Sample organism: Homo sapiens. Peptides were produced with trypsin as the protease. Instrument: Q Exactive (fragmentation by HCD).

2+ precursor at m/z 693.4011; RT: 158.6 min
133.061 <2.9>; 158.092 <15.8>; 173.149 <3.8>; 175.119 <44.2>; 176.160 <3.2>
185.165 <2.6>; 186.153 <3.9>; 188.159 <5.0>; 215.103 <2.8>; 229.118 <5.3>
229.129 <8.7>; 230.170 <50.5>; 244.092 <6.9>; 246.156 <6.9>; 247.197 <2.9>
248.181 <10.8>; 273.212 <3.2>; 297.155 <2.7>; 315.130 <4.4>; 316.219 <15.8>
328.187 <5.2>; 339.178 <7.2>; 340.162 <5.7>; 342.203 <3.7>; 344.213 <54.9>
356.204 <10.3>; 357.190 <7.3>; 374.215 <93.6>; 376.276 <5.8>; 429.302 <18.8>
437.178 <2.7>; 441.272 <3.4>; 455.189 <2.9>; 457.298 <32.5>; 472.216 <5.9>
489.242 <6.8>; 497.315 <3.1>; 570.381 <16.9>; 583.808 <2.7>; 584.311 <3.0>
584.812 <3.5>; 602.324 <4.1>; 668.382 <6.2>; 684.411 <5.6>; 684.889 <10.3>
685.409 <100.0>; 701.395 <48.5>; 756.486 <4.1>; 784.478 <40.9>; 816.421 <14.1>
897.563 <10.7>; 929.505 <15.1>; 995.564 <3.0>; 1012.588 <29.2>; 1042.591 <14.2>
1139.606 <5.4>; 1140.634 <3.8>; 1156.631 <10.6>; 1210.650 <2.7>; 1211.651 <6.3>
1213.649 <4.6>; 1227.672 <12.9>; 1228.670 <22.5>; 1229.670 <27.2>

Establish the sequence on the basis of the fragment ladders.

Since the precursor at m/z 693.4011 has charge 2+, its neutral mass is 1384.788 Da.

y ions: C-terminus first, starting mass water plus a proton (19.018):
y1 175.119: +156.101 = R
y2 246.156: +71.037 = A
y3 374.215: +128.059 = Q
y4 489.242: +115.027 = D
y5 602.324: +113.082 = L/I
y6 701.395: +99.071 = V
y7 816.421: +115.026 = D
y8 929.505: +113.084 = L/I
y9 1042.591: +113.086 = L/I
Delta (MH+ - last y): 343.20 = N with the terminal +229.16

For the b series, read from the N-terminus and start from a proton (1.007):
b1 344.213: +343.206 = N with the terminal +229.16
b2 457.298: +113.085 = L/I
b3 570.381: +113.083 = L/I
b4 685.409: +115.028 = D
b5 784.478: +99.069 = V
b6 897.563: +113.085 = L/I
b7 1012.588: +115.025 = D
End of the b ladder to MH+ - H2O: 355.20 = unidentified residues

[TMT6plex]-NLLDVIDQAR is the matched peptide, and its calculated mass is 1384.788 Da. Note that the steps do not separate L from I.

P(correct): 99%
Peak annotations:
158.092 y1-NH3+
175.119 y1+
215.103 internal DV
229.118 internal LD
229.129 y2-NH3+
230.170 tag ion
244.092 internal DQ
246.156 y2+
315.130 internal DQA
316.219 a1+
328.187 internal LDV
342.203 internal LLD
344.213 b1+
356.204 y3-H2O+
357.190 y3-NH3+
374.215 y3+
429.302 a2+
441.272 internal LLDV
457.298 b2+
472.216 y4-NH3+
489.242 y4+
570.381 b3+
584.311 y5-H2O+
602.324 y5+
668.382 b4-NH3+
684.889 parent-NH3++
685.409 b4+
701.395 y6+
756.486 a5+
784.478 b5+
816.421 y7+
897.563 b6+
929.505 y8+
995.564 b7-NH3+
1012.588 b7+
1042.591 y9+